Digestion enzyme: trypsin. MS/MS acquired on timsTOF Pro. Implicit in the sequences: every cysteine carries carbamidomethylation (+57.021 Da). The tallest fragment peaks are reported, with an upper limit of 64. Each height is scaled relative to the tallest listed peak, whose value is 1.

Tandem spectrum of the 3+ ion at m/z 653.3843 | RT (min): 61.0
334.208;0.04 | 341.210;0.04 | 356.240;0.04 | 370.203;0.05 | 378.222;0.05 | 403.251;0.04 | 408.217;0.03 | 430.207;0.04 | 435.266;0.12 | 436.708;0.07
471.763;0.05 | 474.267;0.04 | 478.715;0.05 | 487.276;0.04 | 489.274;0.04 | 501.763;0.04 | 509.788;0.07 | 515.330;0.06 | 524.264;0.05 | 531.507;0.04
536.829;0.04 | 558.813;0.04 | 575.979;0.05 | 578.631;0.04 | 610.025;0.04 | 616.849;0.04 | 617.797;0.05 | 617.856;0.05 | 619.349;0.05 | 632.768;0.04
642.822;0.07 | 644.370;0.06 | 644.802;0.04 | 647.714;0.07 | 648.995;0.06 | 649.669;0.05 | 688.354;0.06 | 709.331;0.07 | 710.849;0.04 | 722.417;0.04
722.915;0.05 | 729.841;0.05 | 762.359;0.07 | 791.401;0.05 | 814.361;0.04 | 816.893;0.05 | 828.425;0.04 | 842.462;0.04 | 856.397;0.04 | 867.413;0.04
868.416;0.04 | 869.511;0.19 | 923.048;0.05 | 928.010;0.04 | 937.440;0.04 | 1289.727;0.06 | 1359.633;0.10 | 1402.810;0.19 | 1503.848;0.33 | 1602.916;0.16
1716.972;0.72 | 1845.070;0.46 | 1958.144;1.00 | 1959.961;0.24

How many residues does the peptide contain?
17 residues.

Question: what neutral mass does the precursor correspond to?
Applying (m/z − 1.00728) × 3 yields 1957.131 Da.

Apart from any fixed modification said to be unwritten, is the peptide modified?
No, none to report.

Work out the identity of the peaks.
ion	m/z
y6-NH3++	378.222
y7++	435.266
y4	515.330
y10++	616.849
y5	644.370
p-NH3+++	647.714
b13++	722.417
b13++ isotope	722.915
y7	869.511
y16++	923.048
y11	1289.727
y12	1402.810
y13	1503.848
y14	1602.916
y15	1716.972
y16	1845.070
p	1958.144

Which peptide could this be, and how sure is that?
LKNVTLGYSLPKELVQR
Confidence in the match: 0.99